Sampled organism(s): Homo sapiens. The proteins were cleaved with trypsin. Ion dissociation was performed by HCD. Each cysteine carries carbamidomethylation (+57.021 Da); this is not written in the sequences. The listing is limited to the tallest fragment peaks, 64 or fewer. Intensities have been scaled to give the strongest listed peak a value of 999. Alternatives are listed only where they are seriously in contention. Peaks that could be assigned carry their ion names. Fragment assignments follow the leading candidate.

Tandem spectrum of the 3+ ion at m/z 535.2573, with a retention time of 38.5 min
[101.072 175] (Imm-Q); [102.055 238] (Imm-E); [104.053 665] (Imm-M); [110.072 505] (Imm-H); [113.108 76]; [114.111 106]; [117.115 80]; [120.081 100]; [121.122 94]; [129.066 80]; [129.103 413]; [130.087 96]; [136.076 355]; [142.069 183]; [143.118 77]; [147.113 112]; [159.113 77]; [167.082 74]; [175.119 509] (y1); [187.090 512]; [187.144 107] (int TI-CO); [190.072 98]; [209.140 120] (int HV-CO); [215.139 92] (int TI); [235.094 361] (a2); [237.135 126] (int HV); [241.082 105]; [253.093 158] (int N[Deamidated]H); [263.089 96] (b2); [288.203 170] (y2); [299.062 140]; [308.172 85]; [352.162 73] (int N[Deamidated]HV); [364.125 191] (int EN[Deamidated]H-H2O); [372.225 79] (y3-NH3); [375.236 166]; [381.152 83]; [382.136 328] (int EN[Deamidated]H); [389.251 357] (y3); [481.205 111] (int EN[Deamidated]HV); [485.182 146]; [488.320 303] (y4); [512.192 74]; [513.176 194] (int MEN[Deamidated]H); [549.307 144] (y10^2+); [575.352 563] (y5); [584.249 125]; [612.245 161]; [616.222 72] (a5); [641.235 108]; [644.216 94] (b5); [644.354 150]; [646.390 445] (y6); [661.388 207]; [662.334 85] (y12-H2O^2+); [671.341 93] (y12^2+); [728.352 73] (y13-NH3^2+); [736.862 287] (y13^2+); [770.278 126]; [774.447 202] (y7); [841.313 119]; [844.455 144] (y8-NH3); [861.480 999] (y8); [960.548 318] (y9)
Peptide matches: {"MMEN[Deamidated]HVSQASVTIR": "99%"}
Elemental formula: C65H110N20O23S2
Precursor error: +0.4 ppm
Explained intensity: 66%
Backbone bonds with an ion: 12 of 13
Observed mass: 1602.750 Da
Residues whose order the peaks leave open: E3-N4